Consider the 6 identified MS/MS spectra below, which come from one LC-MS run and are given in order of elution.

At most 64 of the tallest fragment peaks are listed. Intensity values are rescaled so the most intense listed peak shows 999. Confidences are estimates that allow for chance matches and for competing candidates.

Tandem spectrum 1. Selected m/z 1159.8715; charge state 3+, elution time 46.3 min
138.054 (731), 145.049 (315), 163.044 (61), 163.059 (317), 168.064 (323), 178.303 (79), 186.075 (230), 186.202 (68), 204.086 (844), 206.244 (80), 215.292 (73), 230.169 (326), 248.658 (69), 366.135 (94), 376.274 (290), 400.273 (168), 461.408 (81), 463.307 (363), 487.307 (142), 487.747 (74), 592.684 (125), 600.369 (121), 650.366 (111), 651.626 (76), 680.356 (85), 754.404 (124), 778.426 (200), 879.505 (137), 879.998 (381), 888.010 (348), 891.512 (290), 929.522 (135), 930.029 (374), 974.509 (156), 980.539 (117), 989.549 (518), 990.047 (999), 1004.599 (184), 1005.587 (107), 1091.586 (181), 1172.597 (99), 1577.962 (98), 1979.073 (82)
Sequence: (+229.16)-GISYQLIGN(+1702.58)HSK(+229.16) (0.90)
Formula: C138[13C]8H239N21[15N]2O72 | Error: -0.9 ppm | Protein: FAT atypical cadherin 1 (Fat1, A0A1L1SQU7) | Order not shown by the fragments: G1-I2, G8-N9
Peak identities: 376.274: y1, 463.307: y2, 600.369: y3, 400.273: b2, 487.307: b3, 650.366: b4, 778.426: b5, 891.512: b6, 1004.599: b7, 754.404: y5-NH3, 138.054: HexNAc fragment, 168.064: HexNAc-2H2O, 186.075: HexNAc-H2O, 204.086: HexNAc, 366.135: HexHexNAc, 888.010: Y0++, 989.549: Y1++, 230.169: intact tag, 990.047: Y1++ isotope

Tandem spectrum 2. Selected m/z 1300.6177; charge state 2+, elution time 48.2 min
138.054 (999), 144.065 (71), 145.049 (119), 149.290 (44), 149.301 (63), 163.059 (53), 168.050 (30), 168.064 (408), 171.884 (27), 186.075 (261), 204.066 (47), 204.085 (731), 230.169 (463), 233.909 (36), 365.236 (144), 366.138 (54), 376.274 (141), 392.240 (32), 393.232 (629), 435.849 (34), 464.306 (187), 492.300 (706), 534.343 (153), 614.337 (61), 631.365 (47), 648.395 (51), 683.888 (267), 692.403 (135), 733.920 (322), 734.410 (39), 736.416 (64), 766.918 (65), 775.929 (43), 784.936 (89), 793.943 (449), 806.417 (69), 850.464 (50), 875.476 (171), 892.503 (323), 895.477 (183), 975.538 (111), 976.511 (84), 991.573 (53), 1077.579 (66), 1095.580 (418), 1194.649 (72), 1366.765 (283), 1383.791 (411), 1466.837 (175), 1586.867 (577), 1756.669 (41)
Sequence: (+229.16)-YVPFN(+1216.42)GTK(+229.16) (0.90)
Formula: C106[13C]8H180N14[15N]2O51 | Error: +0.6 ppm | Protein: Neurofascin (Nfasc, Q810U3) | Order not shown by the fragments: P3-F4, G6-T7
Peak identities: 376.274: y1, 534.343: y3, 892.503: y6, 991.573: y7, 393.232: b1, 492.300: b2, 736.416: b4, 850.464: b5, 631.365: y4-NH3, 875.476: y6-NH3, 365.236: a1, 464.306: a2, 138.054: HexNAc fragment, 144.065: HexNAc fragment, 168.064: HexNAc-2H2O, 186.075: HexNAc-H2O, 204.085: HexNAc, 366.138: HexHexNAc, 692.403: Y0++, 793.943: Y1++, 895.477: Y2++, 976.511: Y3++, 1383.791: Y0, 1586.867: Y1, 230.169: intact tag

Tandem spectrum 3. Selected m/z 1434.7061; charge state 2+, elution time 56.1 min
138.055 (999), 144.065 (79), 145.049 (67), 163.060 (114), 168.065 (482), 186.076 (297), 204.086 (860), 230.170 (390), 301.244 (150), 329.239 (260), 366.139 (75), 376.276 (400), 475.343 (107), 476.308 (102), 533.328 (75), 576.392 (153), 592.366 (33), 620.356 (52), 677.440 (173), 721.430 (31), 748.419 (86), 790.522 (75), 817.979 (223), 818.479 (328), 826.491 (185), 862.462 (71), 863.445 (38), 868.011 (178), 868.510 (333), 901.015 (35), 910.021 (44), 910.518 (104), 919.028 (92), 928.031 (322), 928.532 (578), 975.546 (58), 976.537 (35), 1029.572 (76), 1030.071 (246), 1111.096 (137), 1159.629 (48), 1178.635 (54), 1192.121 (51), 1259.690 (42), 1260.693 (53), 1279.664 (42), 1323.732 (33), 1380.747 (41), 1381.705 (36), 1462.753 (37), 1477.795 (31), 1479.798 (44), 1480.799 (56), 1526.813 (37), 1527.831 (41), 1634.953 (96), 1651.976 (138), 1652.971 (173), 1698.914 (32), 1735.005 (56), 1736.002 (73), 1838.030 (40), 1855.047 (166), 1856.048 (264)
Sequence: (+229.16)-VFGSQN(+1216.42)LTTVK(+229.16) (0.90)
Formula: C115[13C]8H204N18[15N]2O56 | Error: +1.3 ppm | Order not shown by the fragments: none
Peak identities: 376.276: y1, 475.343: y2, 576.392: y3, 677.440: y4, 790.522: y5, 329.239: b1, 476.308: b2, 533.328: b3, 620.356: b4, 748.419: b5, 862.462: b6, 975.546: b7, 1159.629: b9-H2O, 1259.690: b10-NH3, 301.244: a1, 592.366: a4, 138.055: HexNAc fragment, 144.065: HexNAc fragment, 168.065: HexNAc-2H2O, 186.076: HexNAc-H2O, 204.086: HexNAc, 366.139: HexHexNAc, 826.491: Y0++, 928.031: Y1++, 1029.572: Y2++, 1651.976: Y0, 1855.047: Y1, 230.170: intact tag, 928.532: Y1++ isotope, 1260.693: b10-NH3 isotope, 1652.971: Y0 isotope, 1856.048: Y1 isotope

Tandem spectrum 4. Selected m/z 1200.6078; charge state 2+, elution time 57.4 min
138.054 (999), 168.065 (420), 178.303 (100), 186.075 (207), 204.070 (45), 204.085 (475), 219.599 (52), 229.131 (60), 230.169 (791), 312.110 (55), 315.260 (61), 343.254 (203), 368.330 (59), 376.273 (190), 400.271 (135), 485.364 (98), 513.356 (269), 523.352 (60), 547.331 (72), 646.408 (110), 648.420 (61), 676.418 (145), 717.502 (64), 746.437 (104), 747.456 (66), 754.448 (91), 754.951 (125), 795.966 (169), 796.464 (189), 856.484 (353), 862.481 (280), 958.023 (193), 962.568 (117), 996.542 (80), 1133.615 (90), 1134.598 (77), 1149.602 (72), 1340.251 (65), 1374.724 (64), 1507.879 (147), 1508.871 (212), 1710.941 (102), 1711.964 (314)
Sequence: (+229.16)-LGIYADVGN(+892.32)K(+229.16) (0.90)
Formula: C97[13C]8H172N16[15N]2O44 | Error: +1.1 ppm | Order not shown by the fragments: G8-N9
Peak identities: 376.273: y1, 547.331: y3, 646.408: y4, 343.254: b1, 400.271: b2, 513.356: b3, 676.418: b4, 747.456: b5, 862.481: b6, 315.260: a1, 485.364: a3, 648.420: a4, 138.054: HexNAc fragment, 168.065: HexNAc-2H2O, 186.075: HexNAc-H2O, 204.085: HexNAc, 754.448: Y0++, 1507.879: Y0, 1710.941: Y1, 230.169: intact tag, 754.951: Y0++ isotope, 1508.871: Y0 isotope

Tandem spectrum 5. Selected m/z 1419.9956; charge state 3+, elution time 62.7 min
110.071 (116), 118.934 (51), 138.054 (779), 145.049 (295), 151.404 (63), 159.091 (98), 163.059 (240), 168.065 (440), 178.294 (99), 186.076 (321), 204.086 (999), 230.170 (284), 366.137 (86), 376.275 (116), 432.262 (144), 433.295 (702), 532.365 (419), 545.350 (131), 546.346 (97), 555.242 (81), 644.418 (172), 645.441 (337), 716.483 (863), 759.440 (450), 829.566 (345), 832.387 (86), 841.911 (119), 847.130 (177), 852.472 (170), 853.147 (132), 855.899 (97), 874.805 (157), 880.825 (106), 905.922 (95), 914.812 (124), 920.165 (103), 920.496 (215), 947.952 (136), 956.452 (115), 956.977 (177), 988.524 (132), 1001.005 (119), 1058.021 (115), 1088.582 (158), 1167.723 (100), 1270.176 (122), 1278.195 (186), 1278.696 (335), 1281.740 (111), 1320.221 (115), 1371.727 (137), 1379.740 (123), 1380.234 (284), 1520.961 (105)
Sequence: (+229.16)-TTLVDNNTWNNSHIALVGK(+229.16) plus an N-glycan of composition HexNAc2Hex8 (+1702.581 Da), site not determined (0.90)
Peak identities: 376.275: y1, 433.295: y2, 532.365: y3, 645.441: y4, 716.483: y5, 829.566: y6, 1281.740: y10, 432.262: b2, 545.350: b3, 644.418: b4, 759.440: b5, 1088.582: b8, 138.054: HexNAc fragment, 168.065: HexNAc-2H2O, 186.076: HexNAc-H2O, 204.086: HexNAc, 366.137: HexHexNAc, 852.472: Y0+++, 920.165: Y1+++, 1278.195: Y0++, 1379.740: Y1++, 110.071: immonium H, 159.091: immonium W, 230.170: intact tag, 920.496: Y1+++ isotope, 1278.696: Y0++ isotope, 1380.234: Y1++ isotope

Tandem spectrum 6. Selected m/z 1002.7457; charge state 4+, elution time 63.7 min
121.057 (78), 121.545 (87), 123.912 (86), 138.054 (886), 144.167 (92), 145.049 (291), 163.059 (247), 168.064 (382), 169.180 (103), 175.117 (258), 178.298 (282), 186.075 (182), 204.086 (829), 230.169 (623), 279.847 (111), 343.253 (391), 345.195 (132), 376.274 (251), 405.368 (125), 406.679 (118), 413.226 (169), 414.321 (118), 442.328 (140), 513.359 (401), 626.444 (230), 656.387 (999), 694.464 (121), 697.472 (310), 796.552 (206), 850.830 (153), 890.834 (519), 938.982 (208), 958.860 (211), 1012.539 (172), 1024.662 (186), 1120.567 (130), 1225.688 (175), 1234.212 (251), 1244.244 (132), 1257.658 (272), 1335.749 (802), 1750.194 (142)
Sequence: (+229.16)-LVAIAVIDEK(+229.16)N(+1540.53)TSLEHTR (0.90)
Formula: C161[13C]8H285N29[15N]2O78 | Error: +1.0 ppm | Protein: Protein disulfide-isomerase TMX3 (Tmx3, Q8BXZ1) | Order not shown by the fragments: I7-D8, E9-E15, H16-T17
Peak identities: 175.117: y1, 413.226: y3, 343.253: b1, 442.328: b2, 513.359: b3, 626.444: b4, 697.472: b5, 796.552: b6, 1024.662: b8, 414.321: a2, 138.054: HexNAc fragment, 168.064: HexNAc-2H2O, 186.075: HexNAc-H2O, 204.086: HexNAc, 890.834: Y1+++, 1012.539: Y3+++, 1234.212: Y0++, 1335.749: Y1++, 230.169: intact tag

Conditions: The study's record names Homo sapiens and Mus musculus. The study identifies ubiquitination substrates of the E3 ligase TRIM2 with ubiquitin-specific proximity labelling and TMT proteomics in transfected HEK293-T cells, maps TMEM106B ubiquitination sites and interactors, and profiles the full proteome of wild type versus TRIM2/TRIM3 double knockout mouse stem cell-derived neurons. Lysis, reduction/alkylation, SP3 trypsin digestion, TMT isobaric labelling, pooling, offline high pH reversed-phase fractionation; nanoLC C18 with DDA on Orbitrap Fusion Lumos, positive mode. Protease used: trypsin. Fragmentation method: HCD.